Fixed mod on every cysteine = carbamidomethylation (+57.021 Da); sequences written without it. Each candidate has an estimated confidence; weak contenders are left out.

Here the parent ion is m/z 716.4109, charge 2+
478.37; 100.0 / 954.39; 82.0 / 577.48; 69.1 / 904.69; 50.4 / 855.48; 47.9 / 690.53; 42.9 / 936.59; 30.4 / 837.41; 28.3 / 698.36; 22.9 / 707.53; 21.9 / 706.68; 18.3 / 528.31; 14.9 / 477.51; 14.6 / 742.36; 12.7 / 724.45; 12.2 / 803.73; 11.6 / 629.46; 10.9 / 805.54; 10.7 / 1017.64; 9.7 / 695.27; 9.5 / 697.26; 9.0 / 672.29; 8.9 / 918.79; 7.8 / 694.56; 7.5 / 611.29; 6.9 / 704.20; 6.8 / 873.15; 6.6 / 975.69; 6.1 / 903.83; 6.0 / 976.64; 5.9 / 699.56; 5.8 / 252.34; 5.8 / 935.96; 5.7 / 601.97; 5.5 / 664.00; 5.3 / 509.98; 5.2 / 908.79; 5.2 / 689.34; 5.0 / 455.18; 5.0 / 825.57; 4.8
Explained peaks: 252.34 -> y2 +AR(+6.02), 478.37 -> y4 +PE, 577.48 -> y5 +V, 690.53 -> y6 +L, 803.73 -> y7 +L, 904.69 -> y8 +T, 1017.64 -> y9 +I, 528.31 -> b5, 629.46 -> b6 +T, 742.36 -> b7 +L, 855.48 -> b8 +L, 954.39 -> b9 +V, 611.29 -> b6-H2O, 724.45 -> b7-H2O, 837.41 -> b8-H2O, 936.59 -> b9-H2O, 707.53 -> parent-H2O(2+)
Call: EGDLITLLVPEAR(+6.02) (confident)
Elemental formula: C57[13C]6H108N16O21 | Matched intensity: 75% | Bonds covered: 7 of 12 | Protein's organism: Mus musculus | Measured neutral mass: 1430.807 Da

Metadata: Derived from Mus musculus. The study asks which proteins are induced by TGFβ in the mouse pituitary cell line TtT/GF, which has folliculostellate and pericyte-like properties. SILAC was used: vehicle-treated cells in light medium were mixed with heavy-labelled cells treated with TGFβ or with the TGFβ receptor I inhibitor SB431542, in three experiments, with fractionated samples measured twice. Sample conditions: strain: TtT/GF; material: cultured cells; silac mix: vehicle (light) and SB431542 TGFβ receptor I inhibitor (heavy); fraction: fraction 2. Digestion enzyme: trypsin. Instrument used: LTQ Orbitrap. Expect fragment mass errors of up to 0.5 m/z.